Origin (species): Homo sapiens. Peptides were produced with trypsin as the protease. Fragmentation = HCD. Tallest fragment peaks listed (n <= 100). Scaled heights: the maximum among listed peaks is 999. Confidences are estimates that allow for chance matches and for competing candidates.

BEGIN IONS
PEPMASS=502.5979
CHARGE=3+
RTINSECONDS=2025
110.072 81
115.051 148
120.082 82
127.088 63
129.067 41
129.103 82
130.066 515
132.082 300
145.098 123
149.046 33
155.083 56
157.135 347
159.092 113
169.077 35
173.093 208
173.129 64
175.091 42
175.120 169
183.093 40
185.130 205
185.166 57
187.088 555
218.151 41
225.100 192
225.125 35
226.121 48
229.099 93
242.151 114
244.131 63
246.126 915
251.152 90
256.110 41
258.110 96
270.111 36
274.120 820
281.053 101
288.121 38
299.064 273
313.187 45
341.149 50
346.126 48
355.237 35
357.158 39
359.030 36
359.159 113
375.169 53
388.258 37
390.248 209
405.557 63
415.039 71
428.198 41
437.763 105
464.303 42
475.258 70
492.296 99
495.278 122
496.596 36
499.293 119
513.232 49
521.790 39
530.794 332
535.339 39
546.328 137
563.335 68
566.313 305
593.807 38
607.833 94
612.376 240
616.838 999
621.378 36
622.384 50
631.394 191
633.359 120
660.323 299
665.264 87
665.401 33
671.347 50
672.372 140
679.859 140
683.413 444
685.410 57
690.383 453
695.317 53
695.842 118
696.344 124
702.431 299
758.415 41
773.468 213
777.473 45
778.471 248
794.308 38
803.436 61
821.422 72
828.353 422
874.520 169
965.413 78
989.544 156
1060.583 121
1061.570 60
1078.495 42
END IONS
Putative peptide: SWTAADTAAQISKR
Certainty: very high
Lower-ranked matches: nothing close
Modified residues: none | Calculated monoisotopic mass: 1504.7634 Da | Error: +5.6 ppm | Species: Homo sapiens | Residues the ladder does not order: S1-W2, Q10-I11, S12-K13
Ion assignments:
imm(W) 159.092
y1 175.120
int TAA-18 226.121
int TAA 244.131
a2 246.126
b2-18 256.110
int AAD 258.110
int ADT-18 270.111
b2 274.120
int ADT 288.121
int AQI 313.187
b3-18 357.158
int TAAD 359.159
b3 375.169
y3 390.248
b4-18 428.198
y8^2 437.763
y9^2 495.278
precursor-18^3 496.596
y10-18^2 521.790
y10^2 530.794
y11^2 566.313
y12-18^2 607.833
y12^2 616.838
y5 631.394
y6-17 685.410
y6 702.431
y7 773.468
y8 874.520
y9 989.544
y10 1060.583